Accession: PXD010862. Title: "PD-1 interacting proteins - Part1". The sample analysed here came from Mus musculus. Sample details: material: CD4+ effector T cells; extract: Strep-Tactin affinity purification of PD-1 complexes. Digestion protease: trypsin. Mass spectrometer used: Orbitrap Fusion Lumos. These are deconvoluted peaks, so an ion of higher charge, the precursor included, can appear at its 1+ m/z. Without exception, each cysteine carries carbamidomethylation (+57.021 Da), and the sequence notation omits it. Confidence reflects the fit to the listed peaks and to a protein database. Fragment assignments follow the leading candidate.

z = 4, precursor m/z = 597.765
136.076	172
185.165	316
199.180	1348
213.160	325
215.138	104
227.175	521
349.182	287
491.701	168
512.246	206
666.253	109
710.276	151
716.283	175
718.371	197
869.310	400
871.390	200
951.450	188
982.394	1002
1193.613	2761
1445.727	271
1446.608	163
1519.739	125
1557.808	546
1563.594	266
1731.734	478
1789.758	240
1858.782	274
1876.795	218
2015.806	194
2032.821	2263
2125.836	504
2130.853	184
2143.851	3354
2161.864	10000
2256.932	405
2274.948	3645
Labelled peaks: y(3) (349.182), y(4) (512.246), y(8) (871.390), y(19) (2032.821), y(20) (2161.864), y(21) (2274.948), b(2) (227.175), b(13) (1446.608), b(17) (1789.758), b(18) (1876.795), y(19)-NH3 (2015.806), y(20)-H2O (2143.851), y(21)-H2O (2256.932), b(18)-H2O (1858.782), a(2) (199.180), imm Y (136.076)
Likeliest peptide: LLEGEDAHLSSQQASGQSYSSR, carrying a calcium ion in place of two protons (+37.947 Da) at an undetermined site
Estimated confidence: 40%
Runners-up: anything else (60%)